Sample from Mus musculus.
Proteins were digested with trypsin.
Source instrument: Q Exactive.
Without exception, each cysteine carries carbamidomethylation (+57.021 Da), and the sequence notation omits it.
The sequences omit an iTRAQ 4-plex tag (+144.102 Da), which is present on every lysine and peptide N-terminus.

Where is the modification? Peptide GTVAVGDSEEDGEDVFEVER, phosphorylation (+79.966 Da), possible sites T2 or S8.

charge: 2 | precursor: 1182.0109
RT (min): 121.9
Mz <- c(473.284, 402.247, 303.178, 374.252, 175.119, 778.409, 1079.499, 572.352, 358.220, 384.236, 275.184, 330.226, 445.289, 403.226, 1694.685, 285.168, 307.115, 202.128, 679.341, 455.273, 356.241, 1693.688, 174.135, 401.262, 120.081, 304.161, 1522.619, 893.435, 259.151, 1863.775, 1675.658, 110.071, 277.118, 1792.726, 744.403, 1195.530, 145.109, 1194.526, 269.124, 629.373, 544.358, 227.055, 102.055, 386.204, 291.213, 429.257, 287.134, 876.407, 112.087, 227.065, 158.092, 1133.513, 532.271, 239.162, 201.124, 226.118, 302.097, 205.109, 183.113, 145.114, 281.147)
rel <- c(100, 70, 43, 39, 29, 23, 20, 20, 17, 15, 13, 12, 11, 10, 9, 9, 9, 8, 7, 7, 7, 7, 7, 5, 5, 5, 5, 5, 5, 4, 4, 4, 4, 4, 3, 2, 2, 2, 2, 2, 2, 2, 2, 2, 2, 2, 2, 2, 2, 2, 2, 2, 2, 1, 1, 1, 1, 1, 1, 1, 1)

Modification at S8 explains b2 at 303.178, b3 at 402.247 and b4 at 473.284; modification at T2 does not. Answer: S8 (GTVAVGDS[Phospho]EEDGEDVFEVER).

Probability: 0.99
Peaks accounted for: 102.055: immonium E, 112.087: immonium R-NH3, 120.081: immonium F, 145.109: tag ion, 158.092: y1-NH3, 174.135: a1, 175.119: y1, 183.113: int TV-H2O, 201.124: int TV, 202.128: b1, 275.184: a2, 277.118: int FE, 285.168: b2-H2O, 287.134: y2-NH3, 302.097: int EDG, 303.178: b2, 304.161: y2, 374.252: a3, 384.236: b3-H2O, 386.204: y3-NH3, 402.247: b3, 403.226: y3, 445.289: a4, 455.273: b4-H2O, 473.284: b4, 532.271: y4, 544.358: a5, 572.352: b5, 629.373: b6, 679.341: y5, 744.403: b7, 778.409: y6, 876.407: y7-NH3, 893.435: y7, 1079.499: y9, 1194.526: y10, 1195.530: y10 isotope, 1693.688: y15-H3PO4, 1694.685: y15-H3PO4 isotope, 1863.775: y17-H3PO4